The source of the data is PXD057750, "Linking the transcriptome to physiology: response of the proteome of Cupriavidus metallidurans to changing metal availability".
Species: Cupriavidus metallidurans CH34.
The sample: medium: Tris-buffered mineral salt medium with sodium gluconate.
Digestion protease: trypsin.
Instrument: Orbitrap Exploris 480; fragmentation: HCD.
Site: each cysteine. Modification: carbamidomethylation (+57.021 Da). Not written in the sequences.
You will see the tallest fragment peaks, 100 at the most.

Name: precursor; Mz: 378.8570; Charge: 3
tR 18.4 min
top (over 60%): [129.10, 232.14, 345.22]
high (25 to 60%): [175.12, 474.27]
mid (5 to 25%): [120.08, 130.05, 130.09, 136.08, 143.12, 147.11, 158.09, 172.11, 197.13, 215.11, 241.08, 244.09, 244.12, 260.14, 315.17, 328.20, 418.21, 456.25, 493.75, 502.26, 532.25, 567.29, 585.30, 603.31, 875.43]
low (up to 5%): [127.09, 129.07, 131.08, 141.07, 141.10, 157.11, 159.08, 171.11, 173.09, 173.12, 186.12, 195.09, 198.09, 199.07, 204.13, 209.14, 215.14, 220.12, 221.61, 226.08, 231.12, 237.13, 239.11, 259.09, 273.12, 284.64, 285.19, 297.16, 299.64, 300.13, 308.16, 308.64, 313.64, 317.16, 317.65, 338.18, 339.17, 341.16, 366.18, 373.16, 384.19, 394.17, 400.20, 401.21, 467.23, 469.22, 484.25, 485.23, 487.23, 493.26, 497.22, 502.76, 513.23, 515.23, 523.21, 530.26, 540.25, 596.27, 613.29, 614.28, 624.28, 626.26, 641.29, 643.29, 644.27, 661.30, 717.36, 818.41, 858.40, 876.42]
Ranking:
* MKGTNEELGR	99%
PTMs: none
Error: -0.6 ppm
Explained intensity: 62%
Source protein: Succinate--CoA ligase [ADP-forming] subunit beta (sucC, Q1LR71)
Taxon: Cupriavidus metallidurans
Assigned peaks:
- 175.12: y1
- 232.14: y2
- 345.22: y3
- 173.12: y3 2+
- 474.27: y4
- 603.31: y5
- 717.36: y6
- 875.43: y8
- 502.26: y9 2+
- 260.14: b2
- 317.16: b3
- 418.21: b4
- 532.25: b5
- 661.30: b6
- 157.11: y1-H2O
- 158.09: y1-NH3
- 215.11: y2-NH3
- 328.20: y3-NH3
- 456.25: y4-H2O
- 585.30: y5-H2O
- 858.40: y8-NH3
- 493.26: y9-H2O 2+
- 493.75: y9-NH3 2+
- 300.13: b3-NH3
- 400.20: b4-H2O
- 515.23: b5-NH3
- 643.29: b6-H2O
- 644.27: b6-NH3
- 131.08: internal GT-CO
- 141.07: internal GT-H2O
- 143.12: internal LG-CO
- 159.08: internal GT
- 171.11: internal LG
- 186.12: internal KG
- 226.08: internal NE-H2O
- 241.08: internal EE-H2O
- 244.09: internal NE
- 259.09: internal EE
- 273.12: internal GTN